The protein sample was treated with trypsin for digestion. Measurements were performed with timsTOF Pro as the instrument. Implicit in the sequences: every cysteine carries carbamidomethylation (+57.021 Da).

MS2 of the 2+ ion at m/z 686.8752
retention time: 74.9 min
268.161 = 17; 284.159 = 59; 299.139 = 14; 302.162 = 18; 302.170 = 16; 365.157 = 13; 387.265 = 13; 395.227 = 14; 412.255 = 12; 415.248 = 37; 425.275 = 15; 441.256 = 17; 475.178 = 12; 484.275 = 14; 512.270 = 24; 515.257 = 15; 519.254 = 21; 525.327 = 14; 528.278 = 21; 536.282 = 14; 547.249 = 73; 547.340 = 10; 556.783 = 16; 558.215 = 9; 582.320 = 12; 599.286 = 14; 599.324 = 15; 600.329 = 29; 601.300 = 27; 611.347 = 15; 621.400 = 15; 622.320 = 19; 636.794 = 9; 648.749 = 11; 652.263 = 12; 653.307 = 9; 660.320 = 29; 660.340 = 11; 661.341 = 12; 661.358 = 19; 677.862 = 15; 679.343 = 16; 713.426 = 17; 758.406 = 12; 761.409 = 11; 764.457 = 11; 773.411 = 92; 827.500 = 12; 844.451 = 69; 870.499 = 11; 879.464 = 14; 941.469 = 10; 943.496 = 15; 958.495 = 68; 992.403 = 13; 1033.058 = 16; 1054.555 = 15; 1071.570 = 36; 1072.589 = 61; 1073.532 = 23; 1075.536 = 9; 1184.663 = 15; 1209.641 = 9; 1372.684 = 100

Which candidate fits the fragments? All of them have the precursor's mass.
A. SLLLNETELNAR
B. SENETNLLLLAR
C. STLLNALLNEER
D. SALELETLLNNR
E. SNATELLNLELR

Answer: C, STLLNALLNEER.

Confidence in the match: 99%
Interpreted peaks: 284.159 -> b3-H2O, 302.170 -> b3, 412.255 -> internal-LLNA, 415.248 -> b4, 512.270 -> b5-NH3, 547.249 -> y4, 582.320 -> b6-H2O, 600.329 -> b6, 660.340 -> y5, 677.862 -> precursor-H2O++, 713.426 -> b7, 773.411 -> y6, 844.451 -> y7, 941.469 -> y8-NH3, 958.495 -> y8, 1054.555 -> y9-NH3, 1071.570 -> y9, 1184.663 -> y10